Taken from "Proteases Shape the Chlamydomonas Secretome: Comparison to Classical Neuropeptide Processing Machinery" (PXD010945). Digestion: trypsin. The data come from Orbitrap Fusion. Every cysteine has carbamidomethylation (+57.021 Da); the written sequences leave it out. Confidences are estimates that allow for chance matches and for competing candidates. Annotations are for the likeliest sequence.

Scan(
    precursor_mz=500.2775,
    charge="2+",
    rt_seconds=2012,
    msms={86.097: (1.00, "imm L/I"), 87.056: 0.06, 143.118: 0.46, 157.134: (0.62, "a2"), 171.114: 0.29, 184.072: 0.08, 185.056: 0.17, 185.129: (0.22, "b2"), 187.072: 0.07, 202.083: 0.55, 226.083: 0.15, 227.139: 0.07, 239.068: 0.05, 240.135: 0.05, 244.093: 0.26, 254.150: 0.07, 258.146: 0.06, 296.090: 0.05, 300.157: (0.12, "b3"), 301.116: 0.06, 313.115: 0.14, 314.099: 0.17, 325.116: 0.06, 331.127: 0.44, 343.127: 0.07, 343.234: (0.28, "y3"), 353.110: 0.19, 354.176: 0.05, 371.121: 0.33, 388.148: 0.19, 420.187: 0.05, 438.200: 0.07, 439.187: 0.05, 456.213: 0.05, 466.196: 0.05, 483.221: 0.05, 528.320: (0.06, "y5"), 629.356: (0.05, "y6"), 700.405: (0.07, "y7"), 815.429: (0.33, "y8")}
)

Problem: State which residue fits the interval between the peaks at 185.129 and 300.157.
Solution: Taking the difference yields 115.028, in agreement with aspartate (D), residue mass 115.027.

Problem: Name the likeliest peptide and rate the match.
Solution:
  ALDATGQPVK, 0.99

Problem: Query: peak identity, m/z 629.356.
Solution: Identity of m/z 629.356: y6 - the last 6 residues (TGQPVK), charge 1+.

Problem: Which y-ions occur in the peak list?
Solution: y3, y5, y6, y7 and y8.

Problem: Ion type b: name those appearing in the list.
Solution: b2 and b3.